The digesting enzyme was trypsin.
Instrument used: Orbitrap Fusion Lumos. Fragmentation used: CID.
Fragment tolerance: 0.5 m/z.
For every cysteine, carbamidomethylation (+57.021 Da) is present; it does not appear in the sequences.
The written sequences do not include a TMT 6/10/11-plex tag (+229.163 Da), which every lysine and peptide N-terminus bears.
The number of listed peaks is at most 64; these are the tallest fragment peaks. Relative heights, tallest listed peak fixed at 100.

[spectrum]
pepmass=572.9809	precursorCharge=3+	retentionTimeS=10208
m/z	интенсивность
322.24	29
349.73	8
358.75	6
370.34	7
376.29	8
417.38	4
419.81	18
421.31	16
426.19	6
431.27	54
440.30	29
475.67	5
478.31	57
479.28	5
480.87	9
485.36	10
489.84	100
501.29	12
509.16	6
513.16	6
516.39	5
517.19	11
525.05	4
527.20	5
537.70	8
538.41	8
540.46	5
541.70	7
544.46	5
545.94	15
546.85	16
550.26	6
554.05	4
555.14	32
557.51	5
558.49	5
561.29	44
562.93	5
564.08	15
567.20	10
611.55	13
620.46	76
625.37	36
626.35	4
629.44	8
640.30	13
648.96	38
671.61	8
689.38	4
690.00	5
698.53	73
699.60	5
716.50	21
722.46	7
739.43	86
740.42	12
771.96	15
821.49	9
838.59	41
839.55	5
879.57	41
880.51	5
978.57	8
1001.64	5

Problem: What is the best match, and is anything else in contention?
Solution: AALSGSYVNFGVFR - confident

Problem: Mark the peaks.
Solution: 322.24 y2 +FR; 421.31 y3 +V; 478.31 y4 +G; 625.37 y5 +F; 739.43 y6 +N; 370.34 y6 2+; 838.59 y7 +V; 419.81 y7 2+; 1001.64 y8 +Y; 501.29 y8 2+; 485.36 b3 +AAL; 629.44 b5 +SG; 716.50 b6 +S; 879.57 b7 +Y; 440.30 b7 2+; 978.57 b8 +V; 489.84 b8 2+; 546.85 b9 2+ +N; 620.46 b10 2+ +F; 648.96 b11 2+ +G; 698.53 b12 2+ +V; 771.96 b13 2+ +F; 821.49 y7-NH3; 431.27 b7-H2O 2+; 480.87 b8-H2O 2+; 689.38 b12-H2O 2+; 544.46 a4; 611.55 b10-H2O 2+ or b5-H2O; 567.20 precursor-H2O 3+; 479.28 y4 M+1; 626.35 y5 M+1; 740.42 y6 M+1; 839.55 y7 M+1; 880.51 b7 M+1

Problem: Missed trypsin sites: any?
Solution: No site was missed.